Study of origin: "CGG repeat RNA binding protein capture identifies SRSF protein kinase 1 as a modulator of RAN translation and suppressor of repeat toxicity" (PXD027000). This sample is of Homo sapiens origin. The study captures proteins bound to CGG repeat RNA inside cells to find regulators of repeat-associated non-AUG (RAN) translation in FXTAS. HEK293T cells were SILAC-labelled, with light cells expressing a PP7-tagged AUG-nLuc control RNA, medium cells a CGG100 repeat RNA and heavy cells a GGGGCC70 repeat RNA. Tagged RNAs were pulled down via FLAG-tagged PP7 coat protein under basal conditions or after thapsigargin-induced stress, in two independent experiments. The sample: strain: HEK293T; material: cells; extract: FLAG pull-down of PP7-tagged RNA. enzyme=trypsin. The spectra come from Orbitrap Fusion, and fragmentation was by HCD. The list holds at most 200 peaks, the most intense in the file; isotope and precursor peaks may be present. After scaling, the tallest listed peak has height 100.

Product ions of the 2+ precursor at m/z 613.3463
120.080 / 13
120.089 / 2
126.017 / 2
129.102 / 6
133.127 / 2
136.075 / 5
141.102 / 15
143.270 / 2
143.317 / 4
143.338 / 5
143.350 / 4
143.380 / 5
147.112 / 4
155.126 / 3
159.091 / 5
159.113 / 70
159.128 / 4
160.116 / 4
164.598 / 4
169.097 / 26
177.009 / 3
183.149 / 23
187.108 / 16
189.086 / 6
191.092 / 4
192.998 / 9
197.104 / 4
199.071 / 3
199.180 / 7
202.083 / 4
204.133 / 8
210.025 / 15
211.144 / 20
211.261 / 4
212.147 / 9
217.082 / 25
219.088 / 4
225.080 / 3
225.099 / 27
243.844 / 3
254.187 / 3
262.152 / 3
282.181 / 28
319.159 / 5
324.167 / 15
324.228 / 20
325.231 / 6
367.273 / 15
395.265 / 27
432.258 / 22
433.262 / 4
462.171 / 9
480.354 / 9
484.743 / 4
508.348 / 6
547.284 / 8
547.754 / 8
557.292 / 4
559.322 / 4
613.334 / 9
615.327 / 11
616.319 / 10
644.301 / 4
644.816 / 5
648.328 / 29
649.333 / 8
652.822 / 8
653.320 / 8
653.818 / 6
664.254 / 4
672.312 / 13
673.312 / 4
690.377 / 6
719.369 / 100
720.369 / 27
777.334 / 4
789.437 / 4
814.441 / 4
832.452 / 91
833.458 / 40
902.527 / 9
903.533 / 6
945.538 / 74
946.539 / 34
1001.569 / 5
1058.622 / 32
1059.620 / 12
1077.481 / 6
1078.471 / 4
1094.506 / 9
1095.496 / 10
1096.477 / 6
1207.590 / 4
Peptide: none found